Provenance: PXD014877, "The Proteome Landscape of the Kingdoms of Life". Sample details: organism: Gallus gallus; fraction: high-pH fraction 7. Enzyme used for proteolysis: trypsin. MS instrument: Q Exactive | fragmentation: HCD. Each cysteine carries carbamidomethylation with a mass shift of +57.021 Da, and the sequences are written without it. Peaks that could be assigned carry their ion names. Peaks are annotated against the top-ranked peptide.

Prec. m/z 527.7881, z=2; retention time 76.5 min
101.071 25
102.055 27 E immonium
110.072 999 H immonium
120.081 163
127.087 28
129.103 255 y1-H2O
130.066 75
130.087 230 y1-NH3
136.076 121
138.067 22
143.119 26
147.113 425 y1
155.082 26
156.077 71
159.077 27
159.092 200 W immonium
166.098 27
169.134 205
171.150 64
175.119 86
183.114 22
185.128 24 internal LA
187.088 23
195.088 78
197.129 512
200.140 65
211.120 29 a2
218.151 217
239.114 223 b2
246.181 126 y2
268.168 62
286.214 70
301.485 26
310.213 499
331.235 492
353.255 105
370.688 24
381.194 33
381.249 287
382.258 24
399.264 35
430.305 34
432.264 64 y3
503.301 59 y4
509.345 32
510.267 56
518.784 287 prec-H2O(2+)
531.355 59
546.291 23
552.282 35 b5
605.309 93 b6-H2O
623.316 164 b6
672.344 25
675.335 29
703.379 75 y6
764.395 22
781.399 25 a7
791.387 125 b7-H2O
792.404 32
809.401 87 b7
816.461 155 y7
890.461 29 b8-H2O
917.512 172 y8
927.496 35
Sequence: HTLAEAWVK
Assignment confidence: 99%
PTMs: none; Chemical formula: C49H75N13O13; Monoisotopic mass: 1053.5607 Da; Precursor error: +0.9 ppm; Backbone bonds with an ion: 7 of 8; Protein: 60S ribosomal export protein NMD3 (NMD3, E1BTL9); Observed mass: 1053.562 Da; Residues the ladder does not order: A4-E5